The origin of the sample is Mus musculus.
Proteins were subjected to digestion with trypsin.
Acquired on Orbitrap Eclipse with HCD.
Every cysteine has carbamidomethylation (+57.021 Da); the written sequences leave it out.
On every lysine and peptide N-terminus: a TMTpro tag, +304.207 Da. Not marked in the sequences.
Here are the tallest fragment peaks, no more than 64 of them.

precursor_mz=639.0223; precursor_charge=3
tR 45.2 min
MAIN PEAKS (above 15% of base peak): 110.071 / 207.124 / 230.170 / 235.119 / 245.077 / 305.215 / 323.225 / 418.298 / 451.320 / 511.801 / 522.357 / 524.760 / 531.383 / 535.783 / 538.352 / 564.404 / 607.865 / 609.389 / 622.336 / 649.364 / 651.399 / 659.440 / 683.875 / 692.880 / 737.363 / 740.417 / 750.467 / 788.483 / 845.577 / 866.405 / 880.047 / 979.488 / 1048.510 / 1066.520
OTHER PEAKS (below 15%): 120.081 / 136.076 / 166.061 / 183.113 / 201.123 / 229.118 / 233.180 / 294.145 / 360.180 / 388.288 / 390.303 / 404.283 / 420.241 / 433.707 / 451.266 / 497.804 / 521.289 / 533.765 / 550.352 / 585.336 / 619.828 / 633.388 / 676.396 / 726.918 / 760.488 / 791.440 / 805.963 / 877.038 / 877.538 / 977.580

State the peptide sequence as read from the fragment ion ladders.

Precursor m/z 639.0223 at 3+ works out to 1914.045 Da neutral mass.

We read the y series from the C-terminus, starting from water plus a proton (19.018):
y1 451.320: +432.302 = K(+304.21)
y2 522.357: +71.037 = A
y3 651.399: +129.042 = E
y4 750.467: +99.068 = V
Beyond the last y ion, up to the whole peptide (MH+): 1164.59 = a gap (residues unknown)

We read the b series from the N-terminus, starting from a proton (1.007):
b1 420.241: +419.234 = D with the terminal +304.21
b2 521.289: +101.048 = T
b3 622.336: +101.047 = T
b4 737.363: +115.027 = D
b5 866.405: +129.042 = E
b6 979.488: +113.083 = L/I
b7 1066.520: +87.032 = S

Given the precursor mass, the b ion at 1066.520 and the y ion at 750.467 break bonds that are 99.07 apart: V

The matched sequence, DTTDELSVVEAK, has a theoretical mass of 1914.044 Da. The ladders do not distinguish L from I.

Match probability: 99%
Peak assignments: y1 = 451.320, y2 = 522.357, y3 = 651.399, y4 = 750.467, b1 = 420.241, b2 = 521.289, b3 = 622.336, b4 = 737.363, b5 = 866.405, b6 = 979.488, b7 = 1066.520, y3-H2O = 633.388, b7-H2O = 1048.510, int. LS-H2O = 183.113, int. LS = 201.123, int. VE = 229.118, int. DE = 245.077, cleaved tag = 305.215